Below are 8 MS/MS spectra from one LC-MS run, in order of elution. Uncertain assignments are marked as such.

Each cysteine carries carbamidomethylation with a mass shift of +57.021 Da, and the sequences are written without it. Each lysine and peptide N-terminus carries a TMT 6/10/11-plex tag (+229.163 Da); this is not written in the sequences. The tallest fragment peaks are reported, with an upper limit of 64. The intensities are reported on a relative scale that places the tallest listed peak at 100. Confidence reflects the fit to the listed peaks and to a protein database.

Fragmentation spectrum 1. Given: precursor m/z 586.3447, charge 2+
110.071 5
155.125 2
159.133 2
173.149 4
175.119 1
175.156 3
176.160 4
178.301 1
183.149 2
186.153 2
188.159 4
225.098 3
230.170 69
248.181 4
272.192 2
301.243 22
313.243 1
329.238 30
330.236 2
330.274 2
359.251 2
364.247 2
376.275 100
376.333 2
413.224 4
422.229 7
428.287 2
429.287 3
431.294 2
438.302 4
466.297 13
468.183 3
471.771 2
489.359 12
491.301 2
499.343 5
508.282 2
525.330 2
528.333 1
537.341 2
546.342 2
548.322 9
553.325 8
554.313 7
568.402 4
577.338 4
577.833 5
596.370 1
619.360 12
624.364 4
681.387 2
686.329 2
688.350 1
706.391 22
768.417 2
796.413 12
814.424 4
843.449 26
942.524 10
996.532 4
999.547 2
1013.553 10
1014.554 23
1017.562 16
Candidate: VHSAGDK (high)
What each peak is:
immonium H	110.071
HS internal	225.098
cleaved tag	230.170
a(1)+	301.243
b(1)+	329.238
y(1)-NH3+	359.251
y(1)+	376.275
y(6)-H2O++	413.224
y(6)++	422.229
a(2)+	438.302
b(2)+	466.297
y(2)+	491.301
a(3)+	525.330
y(3)+	548.322
b(3)+	553.325
precursor-H2O++	577.338
precursor-NH3++	577.833
a(4)+	596.370
y(4)+	619.360
b(4)+	624.364
b(5)+	681.387
y(5)+	706.391
a(6)+	768.417
b(6)+	796.413
y(6)+	843.449

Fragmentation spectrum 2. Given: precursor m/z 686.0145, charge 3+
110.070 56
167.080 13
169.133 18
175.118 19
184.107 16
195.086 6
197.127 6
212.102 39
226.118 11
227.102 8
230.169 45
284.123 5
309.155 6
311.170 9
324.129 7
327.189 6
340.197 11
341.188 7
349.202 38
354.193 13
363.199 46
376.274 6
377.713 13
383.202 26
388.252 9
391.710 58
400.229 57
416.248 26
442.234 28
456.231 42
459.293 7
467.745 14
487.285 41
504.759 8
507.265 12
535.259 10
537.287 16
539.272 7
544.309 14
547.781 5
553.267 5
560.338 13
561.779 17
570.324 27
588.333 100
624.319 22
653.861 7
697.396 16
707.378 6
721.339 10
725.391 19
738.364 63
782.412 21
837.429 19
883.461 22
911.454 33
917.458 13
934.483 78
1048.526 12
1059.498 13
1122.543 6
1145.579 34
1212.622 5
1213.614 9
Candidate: WATHGEPNPVNSHPQR (high)
What each peak is:
immonium H	110.070
PV-CO internal	169.133
y(1)+	175.118
PN-CO internal	184.107
HG internal	195.086
PV internal	197.127
PN internal	212.102
PQ internal	226.118
EP internal	227.102
cleaved tag	230.169
GEP internal	284.123
PNP internal	309.155
NPV internal	311.170
HGE internal	324.129
b(4)-H2O++	354.193
b(4)++	363.199
y(3)-NH3+	383.202
a(1)+	388.252
b(5)++	391.710
y(3)+	400.229
b(1)+	416.248
b(6)++	456.231
a(2)+	459.293
y(8)++	467.745
b(2)+	487.285
b(7)++	504.759
PVNSH internal	535.259
y(4)+	537.287
b(8)-NH3++	553.267
a(3)+	560.338
b(8)++	561.779
b(3)-H2O+	570.324
b(3)+	588.333
y(5)+	624.319
a(4)+	697.396
b(4)-H2O+	707.378
y(6)-NH3+	721.339
b(4)+	725.391
y(6)+	738.364
b(5)+	782.412
y(7)+	837.429
a(6)+	883.461
b(6)+	911.454
y(8)-NH3+	917.458
y(8)+	934.483
y(9)+	1048.526
b(8)+	1122.543
y(10)+	1145.579

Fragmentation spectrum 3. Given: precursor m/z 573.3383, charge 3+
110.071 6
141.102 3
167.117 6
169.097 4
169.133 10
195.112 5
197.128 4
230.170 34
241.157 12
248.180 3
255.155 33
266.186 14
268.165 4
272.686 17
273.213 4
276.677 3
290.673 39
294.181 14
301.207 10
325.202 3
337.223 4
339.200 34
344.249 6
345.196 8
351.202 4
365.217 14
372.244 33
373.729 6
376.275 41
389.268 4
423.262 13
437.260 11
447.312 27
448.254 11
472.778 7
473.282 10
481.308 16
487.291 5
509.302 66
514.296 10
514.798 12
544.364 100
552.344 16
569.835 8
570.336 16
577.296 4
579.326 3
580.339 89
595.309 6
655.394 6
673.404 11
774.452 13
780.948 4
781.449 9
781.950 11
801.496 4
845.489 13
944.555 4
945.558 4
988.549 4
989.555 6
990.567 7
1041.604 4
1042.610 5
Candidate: AAHAPPVATEPAK (high)
What each peak is:
immonium H	110.071
AP-CO internal	141.102
PP-CO internal	167.117
AP internal	169.097
PV-CO internal	169.133
PP internal	195.112
PV internal	197.128
cleaved tag	230.170
b(3)++	255.155
PVA internal	268.165
y(3)++	272.686
a(1)+	273.213
b(4)++	290.673
PPV internal	294.181
b(1)+	301.207
b(5)++	339.200
a(2)+	344.249
APPV internal	365.217
b(2)+	372.244
y(1)+	376.275
b(7)++	437.260
y(2)+	447.312
b(8)++	472.778
a(3)+	481.308
b(3)+	509.302
b(9)-H2O++	514.296
b(9)-H2O++ isotope	514.798
y(3)+	544.364
a(4)+	552.344
y(9)++	569.835
b(4)+	580.339
PPVATE internal	595.309
y(4)-H2O+	655.394
y(4)+	673.404
b(6)+	774.452
y(6)+	845.489
b(8)+	944.555
b(8)+ isotope	945.558
y(8)+	1041.604
y(8)+ isotope	1042.610

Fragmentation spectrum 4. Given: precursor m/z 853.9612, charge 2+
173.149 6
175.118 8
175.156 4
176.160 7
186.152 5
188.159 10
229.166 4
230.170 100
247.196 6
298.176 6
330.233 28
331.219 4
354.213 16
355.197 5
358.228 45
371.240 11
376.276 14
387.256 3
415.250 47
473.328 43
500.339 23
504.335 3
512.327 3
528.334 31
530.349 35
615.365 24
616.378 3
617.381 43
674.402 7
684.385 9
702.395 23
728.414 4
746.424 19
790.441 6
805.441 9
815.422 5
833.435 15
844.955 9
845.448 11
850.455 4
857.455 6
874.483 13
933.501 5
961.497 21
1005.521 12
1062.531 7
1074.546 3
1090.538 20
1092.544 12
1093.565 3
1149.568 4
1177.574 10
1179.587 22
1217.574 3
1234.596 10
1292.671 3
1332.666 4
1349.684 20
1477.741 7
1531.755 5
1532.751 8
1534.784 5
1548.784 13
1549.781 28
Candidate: QGISSMQESGPK (high)
What each peak is:
cleaved tag	230.170
a(1)+	330.233
b(1)+	358.228
y(1)+	376.276
a(2)+	387.256
b(2)+	415.250
y(2)+	473.328
a(3)+	500.339
b(3)+	528.334
y(3)+	530.349
b(4)+	615.365
y(4)+	617.381
a(5)+	674.402
b(5)-H2O+	684.385
b(5)+	702.395
y(5)-H2O+	728.414
y(5)+	746.424
a(6)+	805.441
b(6)-H2O+	815.422
b(6)+	833.435
precursor-H2O++	844.955
precursor-NH3++	845.448
y(6)-NH3+	857.455
y(6)+	874.483
a(7)+	933.501
b(7)+	961.497
y(7)+	1005.521
y(8)-H2O+	1074.546
b(8)+	1090.538
y(8)+	1092.544
b(9)+	1177.574
y(9)+	1179.587
b(10)-NH3+	1217.574
b(10)+	1234.596
y(10)+	1292.671
y(11)-NH3+	1332.666
y(11)+	1349.684

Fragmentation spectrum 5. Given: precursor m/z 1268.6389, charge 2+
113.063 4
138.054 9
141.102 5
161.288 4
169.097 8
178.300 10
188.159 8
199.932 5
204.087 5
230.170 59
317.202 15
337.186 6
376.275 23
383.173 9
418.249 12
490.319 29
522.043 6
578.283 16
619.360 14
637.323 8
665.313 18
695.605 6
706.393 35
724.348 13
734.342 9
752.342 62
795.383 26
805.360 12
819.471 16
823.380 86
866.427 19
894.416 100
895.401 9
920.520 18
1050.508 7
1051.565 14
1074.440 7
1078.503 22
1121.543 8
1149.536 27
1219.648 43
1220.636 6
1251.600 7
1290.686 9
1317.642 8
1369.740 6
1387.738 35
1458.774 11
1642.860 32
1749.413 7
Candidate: STCSSAAPSAPAPAMTISENK (high)
What each peak is:
AP-CO internal	141.102
AP internal	169.097
cleaved tag	230.170
b(1)+	317.202
APAP internal	337.186
y(1)+	376.275
b(2)+	418.249
y(2)+	490.319
b(3)+	578.283
y(3)+	619.360
b(4)+	665.313
y(4)+	706.393
a(5)+	724.348
b(5)-H2O+	734.342
b(5)+	752.342
a(6)+	795.383
b(6)-H2O+	805.360
y(5)+	819.471
b(6)+	823.380
a(7)+	866.427
b(7)+	894.416
y(6)+	920.520
a(9)+	1050.508
y(7)+	1051.565
b(9)+	1078.503
a(10)+	1121.543
b(10)+	1149.536
y(9)+	1219.648
y(10)+	1290.686
b(12)+	1317.642
y(11)-H2O+	1369.740
y(11)+	1387.738
y(12)+	1458.774
y(14)+	1642.860

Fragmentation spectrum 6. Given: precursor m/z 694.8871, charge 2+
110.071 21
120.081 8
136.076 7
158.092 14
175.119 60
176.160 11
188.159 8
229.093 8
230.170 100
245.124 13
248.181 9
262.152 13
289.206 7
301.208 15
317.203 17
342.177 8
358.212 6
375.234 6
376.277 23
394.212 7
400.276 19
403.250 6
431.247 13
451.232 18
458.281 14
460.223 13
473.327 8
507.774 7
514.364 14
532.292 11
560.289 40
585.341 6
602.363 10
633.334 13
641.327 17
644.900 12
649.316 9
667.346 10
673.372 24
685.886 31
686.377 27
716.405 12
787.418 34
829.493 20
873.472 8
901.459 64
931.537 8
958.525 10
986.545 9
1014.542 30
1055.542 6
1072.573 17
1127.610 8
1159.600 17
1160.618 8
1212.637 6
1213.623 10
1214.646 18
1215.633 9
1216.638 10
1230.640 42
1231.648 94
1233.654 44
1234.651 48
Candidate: SNELNNIISR (high)
What each peak is:
y(1)-NH3+	158.092
y(1)+	175.119
NN internal	229.093
cleaved tag	230.170
y(2)-NH3+	245.124
y(2)+	262.152
a(1)+	289.206
b(1)+	317.203
LNN internal	342.177
y(3)-NH3+	358.212
y(3)+	375.234
a(2)+	403.250
b(2)+	431.247
a(3)+	532.292
b(3)+	560.289
y(5)-NH3+	585.341
y(5)+	602.363
b(4)+	673.372
precursor-H2O++	685.886
precursor-NH3++	686.377
y(6)+	716.405
b(5)+	787.418
y(7)+	829.493
b(6)+	901.459
y(8)+	958.525
a(7)+	986.545
b(7)+	1014.542
y(9)-NH3+	1055.542
y(9)+	1072.573
b(9)+	1214.646

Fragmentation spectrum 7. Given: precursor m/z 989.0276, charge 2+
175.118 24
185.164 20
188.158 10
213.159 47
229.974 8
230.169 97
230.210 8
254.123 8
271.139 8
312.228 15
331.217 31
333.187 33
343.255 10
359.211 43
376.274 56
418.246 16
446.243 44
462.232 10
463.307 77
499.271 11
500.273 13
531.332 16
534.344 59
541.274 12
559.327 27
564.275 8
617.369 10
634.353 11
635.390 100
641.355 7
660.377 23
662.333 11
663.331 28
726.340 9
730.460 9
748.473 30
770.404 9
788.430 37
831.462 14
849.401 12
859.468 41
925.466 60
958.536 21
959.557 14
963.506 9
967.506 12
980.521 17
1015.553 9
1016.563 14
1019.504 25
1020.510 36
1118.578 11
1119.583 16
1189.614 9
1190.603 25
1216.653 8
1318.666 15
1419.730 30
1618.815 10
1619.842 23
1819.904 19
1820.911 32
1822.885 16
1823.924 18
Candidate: ESLTQAVGLSTQAEGTR (high)
What each peak is:
y(1)+	175.118
cleaved tag	230.169
a(1)+	331.217
y(3)+	333.187
b(1)+	359.211
a(2)+	418.246
b(2)+	446.243
y(4)+	462.232
a(3)+	531.332
b(3)+	559.327
b(4)+	660.377
b(5)+	788.430
y(8)+	849.401
b(6)+	859.468
b(7)+	958.536
b(8)+	1015.553
y(10)+	1019.504
y(11)+	1118.578
y(12)+	1189.614

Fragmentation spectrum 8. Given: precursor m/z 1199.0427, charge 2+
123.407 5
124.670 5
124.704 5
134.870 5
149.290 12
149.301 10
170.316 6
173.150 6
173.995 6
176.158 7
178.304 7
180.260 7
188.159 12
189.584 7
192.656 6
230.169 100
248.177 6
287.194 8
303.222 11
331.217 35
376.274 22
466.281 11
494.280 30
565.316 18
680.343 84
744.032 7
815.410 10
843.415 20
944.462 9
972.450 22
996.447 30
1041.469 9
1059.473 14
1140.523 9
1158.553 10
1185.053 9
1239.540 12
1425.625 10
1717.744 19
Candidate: ESPLM[+15.9949]SM[+15.9949]DSWFSCDSK (low)
What each peak is:
cleaved tag	230.169
a(1)+	331.217
y(1)+	376.274
y(6)+	972.450
y(7)-H2O+	1140.523
y(7)+	1158.553
b(9)+	1239.540
b(10)+	1425.625

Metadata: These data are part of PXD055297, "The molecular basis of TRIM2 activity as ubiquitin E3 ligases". Species listed for the study: Homo sapiens and Mus musculus. Recorded for this sample: method: TMT isobaric labelling, high pH reversed-phase fractionation, nanoLC-MS/MS DDA; fraction: fraction 10. Digestion protease: trypsin. Peptides were fragmented with HCD.